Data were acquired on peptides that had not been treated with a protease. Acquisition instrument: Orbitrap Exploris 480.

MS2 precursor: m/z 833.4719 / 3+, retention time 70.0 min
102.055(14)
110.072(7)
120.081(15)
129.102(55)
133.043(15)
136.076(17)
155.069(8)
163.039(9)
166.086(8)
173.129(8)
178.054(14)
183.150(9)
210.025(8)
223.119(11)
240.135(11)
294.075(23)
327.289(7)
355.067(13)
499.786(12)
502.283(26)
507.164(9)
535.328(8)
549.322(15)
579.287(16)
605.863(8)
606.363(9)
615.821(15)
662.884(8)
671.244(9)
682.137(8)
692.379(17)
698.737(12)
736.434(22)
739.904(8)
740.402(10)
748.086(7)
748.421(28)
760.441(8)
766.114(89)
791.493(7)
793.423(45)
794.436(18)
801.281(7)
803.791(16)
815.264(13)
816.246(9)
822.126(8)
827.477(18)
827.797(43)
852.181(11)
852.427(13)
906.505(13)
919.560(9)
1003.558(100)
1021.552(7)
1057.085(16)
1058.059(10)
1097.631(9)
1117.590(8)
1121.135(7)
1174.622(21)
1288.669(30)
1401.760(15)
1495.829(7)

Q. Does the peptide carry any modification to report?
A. No reportable modification.

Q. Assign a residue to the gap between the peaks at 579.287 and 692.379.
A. Gap of 113.092 observed, consistent with residue mass 113.084 for leucine or isoleucine (L/I).

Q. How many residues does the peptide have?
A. Residue count: 23.

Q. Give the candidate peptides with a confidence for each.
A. GTVKAENGKLVINGNPITIFQER (very likely)

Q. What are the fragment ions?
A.
- 102.06: imm(E)
- 120.08: imm(F)
- 240.14: b3-H2O
- 499.79: b10^2+
- 502.28: y8^2+
- 549.32: b11^2+
- 579.29: y4
- 605.86: b12^2+
- 606.36: b12^2+ iso1
- 662.88: b13^2+
- 692.38: y5
- 739.90: b15-NH3^2+
- 740.40: b15-NH3^2+ iso1
- 748.42: b15^2+
- 793.42: y6
- 827.80: precursor-NH3^3+
- 906.51: y7
- 1003.56: y8
- 1021.55: y18^2+
- 1057.09: y19^2+
- 1097.63: b11
- 1117.59: y9
- 1121.14: y20^2+
- 1174.62: y10
- 1288.67: y11
- 1401.76: y12
- 1495.83: b15

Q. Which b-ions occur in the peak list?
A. b10, b11, b12, b13 and b15.

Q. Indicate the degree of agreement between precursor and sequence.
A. Theoretical m/z = 833.4624, thus error = +11.4 ppm.

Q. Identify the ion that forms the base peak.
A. The m/z 1003.558 peak is y8, meaning the last 8 residues (PITIFQER), charge 1+.